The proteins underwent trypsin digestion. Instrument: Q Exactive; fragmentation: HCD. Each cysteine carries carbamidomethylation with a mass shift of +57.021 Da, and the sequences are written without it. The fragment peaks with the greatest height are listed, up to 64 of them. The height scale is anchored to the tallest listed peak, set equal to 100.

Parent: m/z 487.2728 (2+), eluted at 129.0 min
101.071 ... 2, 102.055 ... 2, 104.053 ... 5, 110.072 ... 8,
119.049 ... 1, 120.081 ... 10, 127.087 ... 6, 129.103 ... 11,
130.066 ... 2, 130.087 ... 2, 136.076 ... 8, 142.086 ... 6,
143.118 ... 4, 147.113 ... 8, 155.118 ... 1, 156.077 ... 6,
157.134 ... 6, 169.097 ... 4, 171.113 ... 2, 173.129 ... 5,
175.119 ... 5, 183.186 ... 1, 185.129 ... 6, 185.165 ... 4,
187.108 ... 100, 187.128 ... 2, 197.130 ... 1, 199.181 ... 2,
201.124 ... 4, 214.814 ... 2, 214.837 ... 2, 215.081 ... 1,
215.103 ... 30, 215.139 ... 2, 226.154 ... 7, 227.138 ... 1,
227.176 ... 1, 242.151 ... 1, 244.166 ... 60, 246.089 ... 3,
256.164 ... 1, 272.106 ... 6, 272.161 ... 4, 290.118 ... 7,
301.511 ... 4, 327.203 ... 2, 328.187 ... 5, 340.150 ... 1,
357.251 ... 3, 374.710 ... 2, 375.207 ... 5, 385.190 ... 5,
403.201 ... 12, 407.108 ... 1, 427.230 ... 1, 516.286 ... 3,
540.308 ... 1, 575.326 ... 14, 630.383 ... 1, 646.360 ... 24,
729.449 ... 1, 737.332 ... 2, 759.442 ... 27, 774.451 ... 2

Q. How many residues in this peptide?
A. 9 residues.

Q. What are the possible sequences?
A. {"DVLASMIPK": 0.98}

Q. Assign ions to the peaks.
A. 104.05 is imm(M), 129.10 is y1-H2O+, 130.09 is y1-NH3+, 147.11 is y1+, 157.13 is internal LA-CO, 185.13 is internal LA, 187.11 is a2+, 215.10 is b2+, 226.15 is y2-H2O+, 227.14 is y2-NH3+, 244.17 is y2+, 272.11 is internal ASM-H2O, 272.16 is internal LAS, 290.12 is internal ASM, 328.19 is b3+, 357.25 is y3+, 403.20 is internal LASM, 575.33 is y5+, 646.36 is y6+, 759.44 is y7+

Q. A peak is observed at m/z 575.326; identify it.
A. What appears at m/z 575.326 is y5+, namely the last 5 residues (SMIPK), charge 1+.

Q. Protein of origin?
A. Citrate synthase (CS, A0A8V1A0Y3, Gallus gallus), residues 39 to 47.

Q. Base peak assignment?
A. Identity of m/z 187.108: a2+ - the first 2 residues (DV), charge 1+, minus CO.

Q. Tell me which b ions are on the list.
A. b2 and b3.